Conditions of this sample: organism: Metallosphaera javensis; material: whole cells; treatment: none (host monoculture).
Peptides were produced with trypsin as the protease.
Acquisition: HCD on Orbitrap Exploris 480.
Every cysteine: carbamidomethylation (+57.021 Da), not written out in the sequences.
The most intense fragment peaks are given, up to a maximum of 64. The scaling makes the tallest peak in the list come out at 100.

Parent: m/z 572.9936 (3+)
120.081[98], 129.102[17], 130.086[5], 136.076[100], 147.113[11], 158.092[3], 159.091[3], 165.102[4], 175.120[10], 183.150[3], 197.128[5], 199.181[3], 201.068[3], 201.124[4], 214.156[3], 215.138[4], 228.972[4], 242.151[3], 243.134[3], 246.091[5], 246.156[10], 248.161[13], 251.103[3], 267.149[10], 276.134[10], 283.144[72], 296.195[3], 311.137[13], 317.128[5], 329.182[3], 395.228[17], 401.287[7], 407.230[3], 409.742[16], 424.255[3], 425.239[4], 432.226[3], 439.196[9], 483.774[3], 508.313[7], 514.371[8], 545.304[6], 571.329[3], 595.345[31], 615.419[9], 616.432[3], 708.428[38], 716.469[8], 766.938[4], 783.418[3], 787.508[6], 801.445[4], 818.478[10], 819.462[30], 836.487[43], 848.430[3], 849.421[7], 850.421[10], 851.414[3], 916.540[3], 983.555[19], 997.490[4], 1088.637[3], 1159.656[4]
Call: MNAIKAATEATTLILR (0.90)
Theoretical neutral mass: 1715.9604 Da
Bond coverage: 11 of 15
Neutral mass: 1715.959 Da
Order not fixed by the main ion series: M1-N2, I4-K5, A7-T8
Ion assignments: 158.092 (y1-NH3), 175.120 (y1), 246.091 (b2), 317.128 (b3), 401.287 (y3), 514.371 (y4), 571.329 (y11-H2O^2), 615.419 (y5), 716.469 (y6), 783.418 (b8-H2O), 787.508 (y7), 801.445 (b8), 916.540 (y8), 1088.637 (y10), 1159.656 (y11)
Probable co-eluting peptide: YFQISLFTK (2+), giving 147.113 (y1), 248.161 (y2), 311.137 (b2), 395.228 (y3), 439.196 (b3), 508.313 (y4), 595.345 (y5), 708.428 (y6), 836.487 (y7), 983.555 (y8)